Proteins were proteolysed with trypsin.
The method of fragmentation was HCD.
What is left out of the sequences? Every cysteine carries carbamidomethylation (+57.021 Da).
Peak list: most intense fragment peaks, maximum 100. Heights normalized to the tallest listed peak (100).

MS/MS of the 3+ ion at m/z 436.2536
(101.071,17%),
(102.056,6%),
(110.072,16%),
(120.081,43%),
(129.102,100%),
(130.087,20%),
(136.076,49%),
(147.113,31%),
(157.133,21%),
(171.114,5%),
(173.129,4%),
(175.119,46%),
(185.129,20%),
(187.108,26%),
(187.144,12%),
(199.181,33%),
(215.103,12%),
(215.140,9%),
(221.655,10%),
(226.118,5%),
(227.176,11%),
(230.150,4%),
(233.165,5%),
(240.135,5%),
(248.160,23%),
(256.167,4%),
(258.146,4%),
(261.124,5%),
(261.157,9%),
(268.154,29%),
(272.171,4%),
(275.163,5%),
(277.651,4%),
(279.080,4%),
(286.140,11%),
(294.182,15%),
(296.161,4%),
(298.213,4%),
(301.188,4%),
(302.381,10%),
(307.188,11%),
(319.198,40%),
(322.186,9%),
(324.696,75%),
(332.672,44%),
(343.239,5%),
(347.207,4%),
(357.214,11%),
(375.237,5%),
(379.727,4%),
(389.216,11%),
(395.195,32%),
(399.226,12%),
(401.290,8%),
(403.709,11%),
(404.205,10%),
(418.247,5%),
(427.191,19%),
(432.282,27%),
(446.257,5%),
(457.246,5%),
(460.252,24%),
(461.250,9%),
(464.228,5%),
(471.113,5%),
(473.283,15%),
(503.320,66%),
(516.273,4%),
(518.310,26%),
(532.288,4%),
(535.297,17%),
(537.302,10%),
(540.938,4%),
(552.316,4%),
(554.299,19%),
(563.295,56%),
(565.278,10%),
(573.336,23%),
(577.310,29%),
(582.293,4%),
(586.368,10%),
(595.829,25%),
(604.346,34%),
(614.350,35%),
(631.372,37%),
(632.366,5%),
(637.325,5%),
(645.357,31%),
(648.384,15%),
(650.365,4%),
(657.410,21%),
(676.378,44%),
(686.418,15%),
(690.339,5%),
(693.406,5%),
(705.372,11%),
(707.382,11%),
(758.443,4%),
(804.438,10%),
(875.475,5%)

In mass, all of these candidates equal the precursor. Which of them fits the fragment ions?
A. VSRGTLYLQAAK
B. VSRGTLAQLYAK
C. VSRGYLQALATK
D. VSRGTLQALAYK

C, that is, VSRGYLQALATK.

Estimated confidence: secure, 99%
Interpreted peaks: 101.071 imm(Q), 129.102 y1-H2O, 130.087 y1-NH3, 136.076 imm(Y), 147.113 y1, 187.108 b2, 230.150 y2-H2O, 248.160 y2, 256.167 internal-ALA, 301.188 y3-H2O, 307.188 y6-H2O(2+), 319.198 y3, 322.186 y9(3+), 357.214 internal-ALAT, 432.282 y4, 464.228 internal-SRGY, 503.320 y5, 535.297 a5, 552.316 y10-NH3(2+), 563.295 b5, 595.829 y11-NH3(2+), 604.346 y11(2+), 614.350 y6-NH3, 631.372 y6, 648.384 a6, 676.378 b6, 804.438 b7, 875.475 b8